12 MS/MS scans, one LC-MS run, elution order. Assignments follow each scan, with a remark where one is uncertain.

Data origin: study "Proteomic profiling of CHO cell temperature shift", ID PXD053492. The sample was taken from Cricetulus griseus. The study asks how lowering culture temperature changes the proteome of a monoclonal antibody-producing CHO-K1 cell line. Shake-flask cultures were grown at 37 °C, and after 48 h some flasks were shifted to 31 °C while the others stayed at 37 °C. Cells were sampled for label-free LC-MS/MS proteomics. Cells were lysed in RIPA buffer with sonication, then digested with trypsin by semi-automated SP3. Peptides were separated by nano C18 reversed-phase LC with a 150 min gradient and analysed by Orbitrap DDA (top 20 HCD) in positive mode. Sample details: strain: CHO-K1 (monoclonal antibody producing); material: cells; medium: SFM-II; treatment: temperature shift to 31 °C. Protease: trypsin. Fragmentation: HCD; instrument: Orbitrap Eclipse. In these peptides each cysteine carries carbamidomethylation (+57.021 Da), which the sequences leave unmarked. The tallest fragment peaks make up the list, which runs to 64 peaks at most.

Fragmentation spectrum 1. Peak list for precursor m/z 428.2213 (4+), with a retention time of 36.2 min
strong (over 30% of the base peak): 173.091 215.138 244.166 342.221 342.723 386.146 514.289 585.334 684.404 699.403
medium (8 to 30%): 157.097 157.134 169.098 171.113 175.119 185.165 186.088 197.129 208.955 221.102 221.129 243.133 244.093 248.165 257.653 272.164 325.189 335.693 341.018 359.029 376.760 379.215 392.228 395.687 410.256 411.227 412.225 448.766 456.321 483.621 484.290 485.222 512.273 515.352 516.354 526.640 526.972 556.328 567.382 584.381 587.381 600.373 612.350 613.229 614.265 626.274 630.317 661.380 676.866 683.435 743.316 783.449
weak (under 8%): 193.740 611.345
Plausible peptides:
  CPQVEEAIVQSGHKK [0.90]
Modifications: only the fixed ones
Precursor error: -0.3 ppm
Bond coverage: 7 of 14
What each peak is:
m/z 386.15: b3
m/z 392.23: y7++
m/z 448.77: y8++
m/z 484.29: y9++
m/z 485.22: b4
m/z 556.33: y5
m/z 614.27: b5
m/z 743.32: b6
m/z 783.45: y7

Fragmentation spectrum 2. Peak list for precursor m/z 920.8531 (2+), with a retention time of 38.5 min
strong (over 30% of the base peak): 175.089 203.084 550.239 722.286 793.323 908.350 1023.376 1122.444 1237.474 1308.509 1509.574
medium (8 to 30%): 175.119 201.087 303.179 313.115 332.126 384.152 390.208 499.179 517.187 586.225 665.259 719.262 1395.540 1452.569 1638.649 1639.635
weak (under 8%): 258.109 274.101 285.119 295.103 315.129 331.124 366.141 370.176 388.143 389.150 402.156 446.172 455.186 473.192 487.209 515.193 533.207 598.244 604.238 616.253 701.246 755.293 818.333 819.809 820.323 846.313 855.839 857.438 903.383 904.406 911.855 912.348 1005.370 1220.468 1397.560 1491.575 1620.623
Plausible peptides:
  MAEGGSADVDDAGDCSGAR [0.99]
Modifications: only the fixed ones
Precursor error: -4.5 ppm
Bond coverage: 16 of 18
What each peak is:
m/z 175.09: a2
m/z 175.12: y1
m/z 201.09: int(AE)
m/z 203.08: b2
m/z 258.11: int(AEG)
m/z 274.10: int(SAD)
m/z 303.18: y3
m/z 315.13: int(AEGG)
m/z 331.12: int(EGGS)
m/z 332.13: b3
m/z 389.15: b4
m/z 390.21: y4
m/z 446.17: b5
m/z 515.19: b6-H2O
m/z 533.21: b6
m/z 550.24: y5
m/z 586.23: b7-H2O
m/z 604.24: b7
m/z 665.26: y6
m/z 719.26: b8
m/z 722.29: y7
m/z 755.29: y16++
m/z 793.32: y8
m/z 818.33: b9
m/z 819.81: y17++
m/z 908.35: y9
m/z 911.86: precursor-H2O++
m/z 912.35: precursor-NH3++
m/z 1005.37: y10-H2O
m/z 1023.38: y10
m/z 1122.44: y11
m/z 1237.47: y12
m/z 1308.51: y13
m/z 1395.54: y14
m/z 1452.57: y15
m/z 1491.58: y16-H2O
m/z 1509.57: y16
m/z 1620.62: y17-H2O

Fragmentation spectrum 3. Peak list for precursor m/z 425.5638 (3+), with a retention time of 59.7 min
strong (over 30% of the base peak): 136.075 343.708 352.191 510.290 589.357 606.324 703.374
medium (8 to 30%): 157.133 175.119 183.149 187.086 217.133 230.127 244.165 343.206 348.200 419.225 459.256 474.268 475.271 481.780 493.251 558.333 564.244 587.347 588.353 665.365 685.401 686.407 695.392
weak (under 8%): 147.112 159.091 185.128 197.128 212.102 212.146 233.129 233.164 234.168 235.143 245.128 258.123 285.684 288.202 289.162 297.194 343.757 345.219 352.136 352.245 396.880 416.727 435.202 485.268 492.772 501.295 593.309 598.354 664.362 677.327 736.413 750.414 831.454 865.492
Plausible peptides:
  LKQDILEEMR [0.90]
Modifications: none
Precursor error: -0.4 ppm
Bond coverage: 5 of 9
What each peak is:
m/z 175.12: y1
m/z 435.20: y3
m/z 485.27: b4
m/z 564.24: y4
m/z 598.35: b5
m/z 677.33: y5

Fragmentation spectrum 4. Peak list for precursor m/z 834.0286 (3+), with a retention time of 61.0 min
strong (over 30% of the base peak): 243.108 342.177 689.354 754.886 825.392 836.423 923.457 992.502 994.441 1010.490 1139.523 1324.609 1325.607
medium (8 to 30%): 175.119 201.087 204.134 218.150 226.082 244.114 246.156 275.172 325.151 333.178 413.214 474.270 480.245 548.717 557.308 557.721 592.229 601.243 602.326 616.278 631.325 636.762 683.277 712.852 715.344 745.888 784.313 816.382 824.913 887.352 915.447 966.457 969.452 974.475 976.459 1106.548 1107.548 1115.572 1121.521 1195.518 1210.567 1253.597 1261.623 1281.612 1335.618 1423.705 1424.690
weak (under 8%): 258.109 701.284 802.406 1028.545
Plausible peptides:
  AADSQNNGEGSTSAAESSFSQEVAR [0.99]
Modifications: none
Precursor error: -4.2 ppm
Bond coverage: 14 of 24
What each peak is:
m/z 175.12: y1
m/z 246.16: y2
m/z 258.11: b3
m/z 474.27: y4
m/z 602.33: y5
m/z 683.28: b7-H2O
m/z 689.35: y6
m/z 701.28: b7
m/z 836.42: y7
m/z 887.35: b9
m/z 923.46: y8
m/z 1010.49: y9
m/z 1121.52: y10-H2O
m/z 1139.52: y10
m/z 1210.57: y11
m/z 1281.61: y12
Likely co-fragmented peptide: TEGHEETPLPPAQSLTQEGGPAAGK, 3+, precursor 834.74. Ions: y2 204.13, y3 275.17, y7 557.31, b7 784.31, y10 915.45, y12 1115.57

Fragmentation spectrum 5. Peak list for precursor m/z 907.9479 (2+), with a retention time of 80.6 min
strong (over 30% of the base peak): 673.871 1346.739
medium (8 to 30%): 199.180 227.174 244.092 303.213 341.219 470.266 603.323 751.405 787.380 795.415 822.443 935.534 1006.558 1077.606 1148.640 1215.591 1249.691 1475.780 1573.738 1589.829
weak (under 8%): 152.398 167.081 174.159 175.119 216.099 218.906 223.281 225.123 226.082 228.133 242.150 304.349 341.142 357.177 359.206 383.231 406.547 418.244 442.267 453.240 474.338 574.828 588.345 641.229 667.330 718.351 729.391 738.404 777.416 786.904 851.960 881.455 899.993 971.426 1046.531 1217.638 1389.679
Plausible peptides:
  LQPSSSPETGLDPFPSR [0.90]
Modifications: none
Precursor error: -1.9 ppm
Bond coverage: 7 of 16
What each peak is:
m/z 175.12: y1
m/z 225.12: b2-NH3
m/z 242.15: b2
m/z 359.21: y3
m/z 603.32: y5
m/z 718.35: y6
m/z 787.38: y15++
m/z 1215.59: y11
m/z 1389.68: y13
m/z 1573.74: y15

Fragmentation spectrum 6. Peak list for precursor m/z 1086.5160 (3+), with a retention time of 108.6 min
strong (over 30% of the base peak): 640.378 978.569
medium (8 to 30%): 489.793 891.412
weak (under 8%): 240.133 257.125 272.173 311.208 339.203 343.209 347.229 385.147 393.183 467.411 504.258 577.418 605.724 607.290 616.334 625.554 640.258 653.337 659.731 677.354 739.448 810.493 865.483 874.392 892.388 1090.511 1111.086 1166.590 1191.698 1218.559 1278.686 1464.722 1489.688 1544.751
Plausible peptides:
  LAMDFGGAGAAQQGLTDSCQSGGVPAAVPSLAPR [0.90]
Modifications: only the fixed ones
Precursor error: -10.5 ppm
Bond coverage: 11 of 33
What each peak is:
m/z 240.13: int(PAA)
m/z 257.13: int(QQ)
m/z 272.17: y2
m/z 339.20: int(VPAA)
m/z 343.21: y3
m/z 489.79: y10++
m/z 640.38: y6
m/z 739.45: y7
m/z 810.49: y8
m/z 891.41: b10
m/z 978.57: y10
m/z 1090.51: b12
m/z 1191.70: y13
m/z 1218.56: b13
m/z 1489.69: b16

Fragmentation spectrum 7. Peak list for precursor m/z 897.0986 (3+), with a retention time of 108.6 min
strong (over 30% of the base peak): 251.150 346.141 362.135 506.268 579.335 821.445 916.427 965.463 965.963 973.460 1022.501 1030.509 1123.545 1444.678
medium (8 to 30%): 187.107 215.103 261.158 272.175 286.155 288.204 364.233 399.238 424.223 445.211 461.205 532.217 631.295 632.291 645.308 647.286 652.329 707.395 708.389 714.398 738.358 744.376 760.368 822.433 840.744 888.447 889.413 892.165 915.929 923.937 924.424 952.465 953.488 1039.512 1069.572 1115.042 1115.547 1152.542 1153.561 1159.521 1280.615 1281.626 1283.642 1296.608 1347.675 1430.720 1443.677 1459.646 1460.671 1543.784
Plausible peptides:
  VDMVWIVGGSSVYKEAM(+15.99)NQPGHLR [0.80]
  VDM(+15.99)VWIVGGSSVYKEAMNQPGHLR [0.10]
Localization is not certain.
What each peak is for the first candidate:
m/z 187.11: a2
m/z 215.10: b2
m/z 288.20: y2
m/z 346.14: b3
m/z 399.24: int(VWI)
m/z 445.21: b4
m/z 579.34: y5
m/z 631.30: b5
m/z 707.40: y6
m/z 744.38: b6
m/z 821.45: y7
m/z 1039.51: y9

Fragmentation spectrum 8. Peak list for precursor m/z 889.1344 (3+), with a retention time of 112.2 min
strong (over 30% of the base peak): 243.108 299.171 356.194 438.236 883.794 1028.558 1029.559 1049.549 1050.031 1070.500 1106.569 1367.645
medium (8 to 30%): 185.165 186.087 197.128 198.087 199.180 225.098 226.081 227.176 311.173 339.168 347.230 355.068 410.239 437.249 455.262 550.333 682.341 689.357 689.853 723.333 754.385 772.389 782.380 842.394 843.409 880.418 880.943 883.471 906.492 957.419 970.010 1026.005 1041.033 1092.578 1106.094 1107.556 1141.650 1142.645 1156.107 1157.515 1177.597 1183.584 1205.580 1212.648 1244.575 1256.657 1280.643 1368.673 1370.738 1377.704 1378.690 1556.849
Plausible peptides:
  QNIVLPSDDKGELDLPLENLDLSK [0.90]
Modifications: none
Precursor error: -1.7 ppm
Bond coverage: 8 of 23
What each peak is:
m/z 225.10: b2-H2O
m/z 226.08: b2-NH3
m/z 243.11: b2
m/z 339.17: b3-NH3
m/z 347.23: y3
m/z 356.19: b3
m/z 437.25: b4-H2O
m/z 438.24: b4-NH3
m/z 455.26: b4
m/z 550.33: b5-H2O
m/z 682.34: int(PLENLD)
m/z 883.47: precursor-NH3+++
m/z 1028.56: y9
m/z 1029.56: y9 isotope
m/z 1041.03: y19-NH3++
m/z 1049.55: y19++
m/z 1092.58: b10-H2O
m/z 1106.09: y20++
m/z 1141.65: y10
m/z 1256.66: y11
Likely co-fragmented peptide: QGLLPLTFADPSDYNK, 2+, precursor 889.96. Ions: b2 186.09, b3 299.17, y6 723.33, y10 1157.52, y12 1367.65

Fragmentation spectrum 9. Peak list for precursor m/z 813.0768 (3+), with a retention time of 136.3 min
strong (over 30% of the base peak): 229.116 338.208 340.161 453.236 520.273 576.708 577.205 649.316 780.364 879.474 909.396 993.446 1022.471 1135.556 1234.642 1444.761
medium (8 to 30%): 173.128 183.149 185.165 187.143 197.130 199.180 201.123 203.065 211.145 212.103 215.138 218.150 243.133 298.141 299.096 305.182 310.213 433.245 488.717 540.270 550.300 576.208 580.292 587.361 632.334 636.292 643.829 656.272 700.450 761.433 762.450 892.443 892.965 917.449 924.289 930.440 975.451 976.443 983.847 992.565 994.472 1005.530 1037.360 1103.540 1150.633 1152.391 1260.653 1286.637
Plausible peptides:
  (-17.03)-QLIDSNPNQPLVILEMESGASAK [0.99]
Modifications: cyclisation to pyroglutamate on the N-terminus
Precursor error: -4.9 ppm
Bond coverage: 14 of 22
What each peak is:
m/z 183.15: int(PL-CO)
m/z 197.13: a2
m/z 201.12: y2-NH3
m/z 203.07: int(DS)
m/z 211.15: int(PL)
m/z 212.10: int(NP)
m/z 215.14: int(LE-CO)
m/z 218.15: y2
m/z 243.13: int(LE)
m/z 305.18: y3
m/z 310.21: a3
m/z 338.21: b3
m/z 340.16: int(PNQ)
m/z 433.25: y5
m/z 453.24: b4
m/z 520.27: y6
m/z 540.27: b5
m/z 550.30: int(PNQPL)
m/z 636.29: b6-H2O
m/z 649.32: y7
m/z 780.36: y8
m/z 909.40: y9
m/z 975.45: b9-H2O
m/z 976.44: b9-NH3
m/z 993.45: b9
m/z 1022.47: y10
m/z 1135.56: y11
m/z 1234.64: y12
m/z 1444.76: y14

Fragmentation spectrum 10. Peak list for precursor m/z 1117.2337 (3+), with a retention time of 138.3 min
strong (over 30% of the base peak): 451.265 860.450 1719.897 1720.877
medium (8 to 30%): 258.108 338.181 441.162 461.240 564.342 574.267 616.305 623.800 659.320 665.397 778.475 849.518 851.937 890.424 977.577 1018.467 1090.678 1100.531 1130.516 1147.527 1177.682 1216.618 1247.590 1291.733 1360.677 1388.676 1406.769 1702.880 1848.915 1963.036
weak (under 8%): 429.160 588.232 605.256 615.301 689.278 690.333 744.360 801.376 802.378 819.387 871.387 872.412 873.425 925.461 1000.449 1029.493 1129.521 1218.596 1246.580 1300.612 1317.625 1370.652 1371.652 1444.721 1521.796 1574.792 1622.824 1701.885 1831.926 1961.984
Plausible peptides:
  QEEAFTLAQEVAALEPTDDNSLQALTILYR [0.90]
Modifications: none
Precursor error: +2.0 ppm
Bond coverage: 24 of 29
What each peak is:
m/z 258.11: b2
m/z 338.18: y2
m/z 429.16: int(PTDD)
m/z 441.16: b4-NH3
m/z 451.27: y3
m/z 564.34: y4
m/z 588.23: b5-NH3
m/z 605.26: b5
m/z 665.40: y5
m/z 689.28: b6-NH3
m/z 778.48: y6
m/z 801.38: b7-H2O
m/z 802.38: b7-NH3
m/z 819.39: b7
m/z 849.52: y7
m/z 851.94: y15-NH3++
m/z 860.45: y15++
m/z 872.41: b8-H2O
m/z 890.42: b8
m/z 977.58: y8
m/z 1018.47: b9
m/z 1090.68: y9
m/z 1129.52: b10-H2O
m/z 1130.52: b10-NH3
m/z 1147.53: b10
m/z 1177.68: y10
m/z 1218.60: a11
m/z 1246.58: b11
m/z 1291.73: y11
m/z 1300.61: b12-NH3
m/z 1317.63: b12
m/z 1370.65: b13-H2O
m/z 1371.65: b13-NH3
m/z 1388.68: b13
m/z 1406.77: y12
m/z 1521.80: y13
m/z 1622.82: y14
m/z 1701.89: y15-H2O
m/z 1702.88: y15-NH3
m/z 1719.90: y15
m/z 1831.93: y16-NH3
m/z 1848.92: y16
m/z 1961.98: y17
Likely co-fragmented peptide: MLIAMVDVIFADVAQPDQTR, 2+, precursor 1117.07. Ions: y5 616.31, y6 744.36, y9 1029.49, y10 1100.53, y12 1360.68

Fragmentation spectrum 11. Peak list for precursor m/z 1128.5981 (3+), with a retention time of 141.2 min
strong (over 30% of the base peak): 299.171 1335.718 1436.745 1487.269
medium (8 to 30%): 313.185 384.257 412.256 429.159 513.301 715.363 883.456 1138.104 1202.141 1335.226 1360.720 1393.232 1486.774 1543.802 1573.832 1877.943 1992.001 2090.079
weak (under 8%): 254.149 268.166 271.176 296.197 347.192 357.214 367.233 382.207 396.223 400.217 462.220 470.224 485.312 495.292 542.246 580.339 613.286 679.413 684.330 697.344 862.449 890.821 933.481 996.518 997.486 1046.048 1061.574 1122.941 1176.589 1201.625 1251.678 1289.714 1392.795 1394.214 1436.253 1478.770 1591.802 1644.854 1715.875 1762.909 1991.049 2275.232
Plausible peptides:
  GVAALTSDPAVQAIVLDTASDVLDKASSLIDEAK [0.99]
Modifications: none
Precursor error: +0.2 ppm
Bond coverage: 17 of 33
What each peak is:
m/z 268.17: int(PAV)
m/z 271.18: a4
m/z 299.17: b4
m/z 313.19: int(QAI)
m/z 347.19: y3
m/z 357.21: int(LDK)
m/z 396.22: int(PAVQ)
m/z 412.26: b5
m/z 462.22: y4
m/z 485.31: a6
m/z 495.29: b6-H2O
m/z 513.30: b6
m/z 697.34: b8-H2O
m/z 715.36: b8
m/z 862.45: y8
m/z 883.46: b10
m/z 933.48: y9
m/z 1061.57: y10
m/z 1122.94: precursor-NH3+++
m/z 1176.59: y11
m/z 1201.63: y23++
m/z 1289.71: y12
m/z 1335.23: y26++
m/z 1436.25: y28++
m/z 1486.77: y29++
m/z 1644.85: y16-NH3
m/z 1762.91: y17
m/z 1877.94: y18
m/z 1991.05: y19
m/z 2090.08: y20

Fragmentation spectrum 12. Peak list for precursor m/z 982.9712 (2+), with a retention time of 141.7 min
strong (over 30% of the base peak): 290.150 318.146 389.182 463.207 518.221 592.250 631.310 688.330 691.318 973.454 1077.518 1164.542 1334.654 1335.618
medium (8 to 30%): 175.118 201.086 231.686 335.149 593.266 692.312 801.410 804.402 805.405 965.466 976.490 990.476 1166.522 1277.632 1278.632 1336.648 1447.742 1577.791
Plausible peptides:
  (+42.01)-AGFAELGLSSWLVEQCR [0.99]
Modifications: acetylation on the N-terminus
Precursor error: -9.3 ppm
Bond coverage: 14 of 16
What each peak is:
m/z 175.12: y1
m/z 201.09: int(AE)
m/z 290.15: a3
m/z 318.15: b3
m/z 335.15: y2
m/z 389.18: b4
m/z 463.21: y3
m/z 518.22: b5
m/z 592.25: y4
m/z 631.31: b6
m/z 688.33: b7
m/z 691.32: y5
m/z 801.41: b8
m/z 804.40: y6
m/z 973.45: y7-NH3
m/z 990.48: y7
m/z 1077.52: y8
m/z 1164.54: y9
m/z 1277.63: y10
m/z 1278.63: y10 isotope
m/z 1334.65: y11
m/z 1447.74: y12